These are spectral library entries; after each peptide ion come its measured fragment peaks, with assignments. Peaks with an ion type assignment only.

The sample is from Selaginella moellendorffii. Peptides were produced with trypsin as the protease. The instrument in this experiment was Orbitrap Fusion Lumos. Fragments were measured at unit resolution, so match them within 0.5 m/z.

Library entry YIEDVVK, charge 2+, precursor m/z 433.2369
```
mz=589.44 int=100.0 = y5
mz=249.20 int=38.7 = a2
mz=590.40 int=33.5 = y5 13C
mz=424.51 int=22.7 = precursor-H2O++
mz=277.22 int=16.8 = b2
mz=702.58 int=6.9 = y6
mz=460.42 int=4.2 = y4
mz=703.53 int=3.4 = y6 13C
mz=719.57 int=2.2 = b6
mz=461.45 int=1.8 = y4 13C
```
P(correct): 98%